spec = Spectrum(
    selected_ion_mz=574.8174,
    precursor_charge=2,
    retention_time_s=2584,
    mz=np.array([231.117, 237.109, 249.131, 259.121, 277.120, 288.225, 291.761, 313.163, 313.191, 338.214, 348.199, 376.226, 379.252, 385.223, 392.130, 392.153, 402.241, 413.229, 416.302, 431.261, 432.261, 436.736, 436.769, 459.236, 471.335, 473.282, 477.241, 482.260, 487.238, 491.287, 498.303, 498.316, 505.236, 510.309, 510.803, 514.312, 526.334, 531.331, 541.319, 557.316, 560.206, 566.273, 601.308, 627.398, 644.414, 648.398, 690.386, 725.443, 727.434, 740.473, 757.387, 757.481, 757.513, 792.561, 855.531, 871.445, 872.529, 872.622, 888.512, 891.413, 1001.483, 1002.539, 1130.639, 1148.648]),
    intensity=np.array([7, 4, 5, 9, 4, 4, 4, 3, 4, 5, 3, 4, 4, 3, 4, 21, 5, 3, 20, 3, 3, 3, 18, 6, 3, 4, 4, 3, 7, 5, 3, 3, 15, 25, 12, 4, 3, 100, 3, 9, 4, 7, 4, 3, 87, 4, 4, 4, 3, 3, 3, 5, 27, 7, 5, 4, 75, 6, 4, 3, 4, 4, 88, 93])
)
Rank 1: EFDLIDRIK
Match confidence: 99%
Molecular formula: C52H85N13O16 | Intensity explained: 64% | Backbone bonds with an ion: 7 of 8 | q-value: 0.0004 | From protein: Peroxidase 57 (PER57, Q43729) | Protein's organism: Arabidopsis thaliana | Residues whose order the peaks leave open: R7-I8
Interpreted peaks:
b2 277.12
y6++ 379.25
IDR internal 385.22
b3 392.15
y3 416.30
y7++ 436.77
a4 477.24
b4 505.24
y8++ 510.31
y4-NH3 514.31
y4 531.33
y5-NH3 627.40
y5 644.41
y6-NH3 740.47
y6 757.51
b7-H2O 871.45
y7 872.53
b8 1002.54
precursor 1148.65

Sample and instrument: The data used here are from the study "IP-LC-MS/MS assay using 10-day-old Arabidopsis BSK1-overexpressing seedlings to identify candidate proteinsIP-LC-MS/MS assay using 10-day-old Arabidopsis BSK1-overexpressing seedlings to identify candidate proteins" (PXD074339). Sample from Arabidopsis thaliana. Sample details: material: seedlings; time: 10 days; extract: anti-GFP immunoprecipitation. Digestion: trypsin. Fragmentation: CID; instrument: timsTOF Pro.